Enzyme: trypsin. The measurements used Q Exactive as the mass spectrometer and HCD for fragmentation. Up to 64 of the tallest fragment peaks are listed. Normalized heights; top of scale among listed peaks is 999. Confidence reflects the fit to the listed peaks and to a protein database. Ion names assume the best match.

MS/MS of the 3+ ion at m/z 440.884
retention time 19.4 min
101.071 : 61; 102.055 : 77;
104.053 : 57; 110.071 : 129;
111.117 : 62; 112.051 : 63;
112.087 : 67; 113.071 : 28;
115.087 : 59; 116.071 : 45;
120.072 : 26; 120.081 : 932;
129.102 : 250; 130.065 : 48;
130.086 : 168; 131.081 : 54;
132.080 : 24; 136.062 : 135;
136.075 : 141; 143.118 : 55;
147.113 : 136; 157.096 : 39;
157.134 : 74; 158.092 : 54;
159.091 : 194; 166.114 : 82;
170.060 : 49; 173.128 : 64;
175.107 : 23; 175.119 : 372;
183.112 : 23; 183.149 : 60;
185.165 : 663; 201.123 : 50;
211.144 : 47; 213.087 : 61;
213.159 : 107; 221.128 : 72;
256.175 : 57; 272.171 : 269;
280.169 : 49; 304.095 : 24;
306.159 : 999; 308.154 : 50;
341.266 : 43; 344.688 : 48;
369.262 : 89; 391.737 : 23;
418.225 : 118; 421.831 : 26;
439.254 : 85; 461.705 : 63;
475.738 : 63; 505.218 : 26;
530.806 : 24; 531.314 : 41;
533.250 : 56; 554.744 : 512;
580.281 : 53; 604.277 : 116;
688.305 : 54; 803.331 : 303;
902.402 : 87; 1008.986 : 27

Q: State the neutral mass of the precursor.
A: First m/z − 1.00728, then × 3: 1319.630 Da.

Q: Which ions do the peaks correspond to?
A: 102.055 is imm(E), 104.053 is imm(M), 112.087 is imm(R-NH3), 158.092 is y1-NH3, 159.091 is imm(W), 175.119 is y1, 185.165 is a2, 213.159 is b2, 306.159 is y2, 461.705 is y7++, 554.744 is y8++, 604.277 is y9++

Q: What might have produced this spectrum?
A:
1) LVWTREDDMR: confident, 99%